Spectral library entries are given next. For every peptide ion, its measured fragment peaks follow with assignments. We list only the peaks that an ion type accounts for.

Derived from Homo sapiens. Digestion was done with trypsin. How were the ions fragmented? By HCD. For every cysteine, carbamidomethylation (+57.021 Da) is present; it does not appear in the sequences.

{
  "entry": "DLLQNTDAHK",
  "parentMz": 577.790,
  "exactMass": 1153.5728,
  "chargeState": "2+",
  "mz_values": [101.070, 110.070, 129.101, 130.085, 147.112, 201.122, 229.117, 242.148, 284.169, 342.197, 355.208, 398.191, 398.682, 463.734, 571.276, 667.311, 685.320, 795.369, 796.351, 813.378, 926.462],
  "intensity_values": [768, 880, 902, 710, 1520, 9999, 7392, 1174, 1350, 998, 562, 545, 969, 2401, 1516, 476, 4709, 768, 2981, 4716, 3562],
  "annotation": ["immonium Q", "immonium H", "y1-H2O", "y1-NH3", "y1", "a2", "b2", "internal LQ", "y2", "b3", "y3", "y7-H2O²⁺", "y7-NH3²⁺", "y8²⁺", "y5", "y6-H2O", "y6", "y7-H2O", "y7-NH3", "y7", "y8"]
}
Probability: 99%